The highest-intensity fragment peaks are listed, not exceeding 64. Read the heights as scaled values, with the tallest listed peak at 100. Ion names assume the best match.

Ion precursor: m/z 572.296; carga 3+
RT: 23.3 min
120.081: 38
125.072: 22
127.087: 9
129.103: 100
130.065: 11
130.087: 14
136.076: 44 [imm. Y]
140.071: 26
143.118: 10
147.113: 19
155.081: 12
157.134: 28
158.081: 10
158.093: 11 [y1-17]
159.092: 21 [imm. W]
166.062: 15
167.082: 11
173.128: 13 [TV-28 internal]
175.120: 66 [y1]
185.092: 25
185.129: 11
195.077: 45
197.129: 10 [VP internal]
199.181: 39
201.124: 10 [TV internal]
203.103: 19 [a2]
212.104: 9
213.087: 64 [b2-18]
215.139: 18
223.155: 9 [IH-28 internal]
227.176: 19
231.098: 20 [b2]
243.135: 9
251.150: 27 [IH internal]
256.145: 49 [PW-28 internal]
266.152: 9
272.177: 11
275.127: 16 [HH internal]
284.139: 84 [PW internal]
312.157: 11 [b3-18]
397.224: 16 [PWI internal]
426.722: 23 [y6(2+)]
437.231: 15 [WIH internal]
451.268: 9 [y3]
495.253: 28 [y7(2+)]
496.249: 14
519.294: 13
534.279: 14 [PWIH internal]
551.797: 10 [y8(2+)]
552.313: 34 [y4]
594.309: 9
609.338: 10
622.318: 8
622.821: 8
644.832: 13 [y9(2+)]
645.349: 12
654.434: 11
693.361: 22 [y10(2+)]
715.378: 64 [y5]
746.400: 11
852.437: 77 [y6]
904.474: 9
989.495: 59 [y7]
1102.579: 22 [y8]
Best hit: ETVPWIHHYTYLR
Conf.: very strong, 99%
PTMs: none | Molecular formula: C82H115N21O20 | Calculated monoisotopic mass: 1713.8627 Da | Intensity explained: 58% | Backbone bonds with an ion: 10 of 12 | Source protein: Uncharacterized protein (NITMOv2_1004, A0A0K2G8Z6) | Species: Nitrospira moscoviensis

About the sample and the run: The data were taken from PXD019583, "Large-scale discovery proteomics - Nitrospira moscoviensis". The sample material stems from Nitrospira moscoviensis. The sample: strain: M-1; genome: NZ_CP011801.1; material: cells; medium: NOB mineral salts medium with nitrite; setting: membrane bioreactor, steady state; extract: membrane protein fraction (DDM solubilised). The proteins were cleaved with trypsin. Spectra from Q Exactive.